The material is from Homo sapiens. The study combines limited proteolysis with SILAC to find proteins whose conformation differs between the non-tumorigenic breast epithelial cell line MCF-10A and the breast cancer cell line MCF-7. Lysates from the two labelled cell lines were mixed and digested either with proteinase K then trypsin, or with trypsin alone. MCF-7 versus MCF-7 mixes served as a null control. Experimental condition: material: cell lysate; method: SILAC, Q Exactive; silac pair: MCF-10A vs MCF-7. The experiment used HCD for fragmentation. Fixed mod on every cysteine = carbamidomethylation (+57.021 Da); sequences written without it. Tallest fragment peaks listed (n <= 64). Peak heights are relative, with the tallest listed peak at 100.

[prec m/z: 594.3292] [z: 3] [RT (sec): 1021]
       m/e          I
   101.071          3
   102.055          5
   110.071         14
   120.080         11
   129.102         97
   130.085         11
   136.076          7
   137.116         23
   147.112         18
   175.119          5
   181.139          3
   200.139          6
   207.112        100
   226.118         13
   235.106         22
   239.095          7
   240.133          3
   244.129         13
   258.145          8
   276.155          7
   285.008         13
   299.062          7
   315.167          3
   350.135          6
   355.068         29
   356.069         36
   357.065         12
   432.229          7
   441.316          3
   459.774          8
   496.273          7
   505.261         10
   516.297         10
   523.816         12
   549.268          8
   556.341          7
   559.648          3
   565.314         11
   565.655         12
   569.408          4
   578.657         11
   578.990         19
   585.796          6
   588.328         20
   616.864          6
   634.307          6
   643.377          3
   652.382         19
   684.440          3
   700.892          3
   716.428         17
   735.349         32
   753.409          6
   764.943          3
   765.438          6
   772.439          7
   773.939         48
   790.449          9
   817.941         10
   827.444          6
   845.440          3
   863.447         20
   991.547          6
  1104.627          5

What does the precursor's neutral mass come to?
1779.966 Da. Working: subtract the proton mass 1.00728 from the m/z, then multiply by 3.

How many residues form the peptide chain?
It has 15 residues.

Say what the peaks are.
147.112 is y1 +K, 276.155 is y2 +E, 505.261 is y4 +TQ, 634.307 is y5 +E, 735.349 is y6 +T, 863.447 is y7 +K, 432.229 is y7++, 991.547 is y8 +K, 496.273 is y8++, 1104.627 is y9 +L, 616.864 is y10++ +K, 652.382 is y11++ +A, 716.428 is y12++ +K, 773.939 is y13++ +D, 516.297 is y13+++, 235.106 is b2 +SF, 350.135 is b3 +D, 549.268 is b5 +KA, 790.449 is b7 +KL, 459.774 is b8++ +K, 523.816 is b9++ +K, 753.409 is b13++, 817.941 is b14++ +E, 129.102 is y1-H2O, 130.085 is y1-NH3, 258.145 is y2-H2O, 244.129 is y4-H2O++, 845.440 is y7-H2O, 643.377 is y11-H2O++, 764.943 is y13-H2O++, 765.438 is y13-NH3++, 772.439 is b7-H2O, 207.112 is a2, 588.328 is prec-H2O+++, 200.139 is KA internal, 315.167 is DKA internal, 441.316 is KAKL internal, 101.071 is immonium Q, 102.055 is immonium E, 120.080 is immonium F

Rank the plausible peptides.
SFDKAKLKKTETQEK - near certain, 99%